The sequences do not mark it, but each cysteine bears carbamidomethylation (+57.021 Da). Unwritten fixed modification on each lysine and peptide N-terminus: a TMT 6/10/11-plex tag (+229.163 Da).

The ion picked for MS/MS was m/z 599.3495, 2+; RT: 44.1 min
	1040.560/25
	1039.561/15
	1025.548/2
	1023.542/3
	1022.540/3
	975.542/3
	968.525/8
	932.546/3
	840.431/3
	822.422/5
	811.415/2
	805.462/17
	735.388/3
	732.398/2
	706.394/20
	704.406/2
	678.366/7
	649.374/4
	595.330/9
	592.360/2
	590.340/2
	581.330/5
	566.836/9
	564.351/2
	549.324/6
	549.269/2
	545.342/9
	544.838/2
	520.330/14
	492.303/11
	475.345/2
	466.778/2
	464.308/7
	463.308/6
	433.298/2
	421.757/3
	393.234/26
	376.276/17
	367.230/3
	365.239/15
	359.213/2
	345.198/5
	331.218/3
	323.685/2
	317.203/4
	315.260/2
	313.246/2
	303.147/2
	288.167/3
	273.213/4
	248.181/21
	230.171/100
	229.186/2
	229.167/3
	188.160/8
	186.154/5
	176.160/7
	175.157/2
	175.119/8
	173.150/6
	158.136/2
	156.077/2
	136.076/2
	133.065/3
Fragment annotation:
  376.276 y1 +K
  463.308 y2 +S
  520.330 y3 +G
  649.374 y4 +E
  706.394 y5 +G
  805.462 y6 +V
  393.234 b1 +Y
  492.303 b2 +V
  549.324 b3 +G
  678.366 b4 +E
  735.388 b5 +G
  822.422 b6 +S
  365.239 a1
  464.308 a2
  590.340 precursor-H2O^2+
  136.076 Y immonium
  230.171 intact tag
Top hit: YVGEGSK
Posterior probability: 99%
Other contenders: none close
Formula: C48[13C]8H90N10[15N]2O16
Precursor error: +3.1 ppm
Share of listed intensity explained: 54%
Bond coverage: 6 of 6
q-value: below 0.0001
Protein: Protein TANC2 (Tanc2, A2A690)
Residues: 197-203
Order not shown by the fragments: none

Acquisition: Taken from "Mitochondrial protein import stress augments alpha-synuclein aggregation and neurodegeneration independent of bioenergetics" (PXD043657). The sample comes from Mus musculus. Experimental condition: material: spinal cord, Triton X-100 insoluble fraction; extract: 0.5% Triton X-100 insoluble fraction. Protein cleavage by trypsin. Note that the instrument was Orbitrap Fusion Lumos.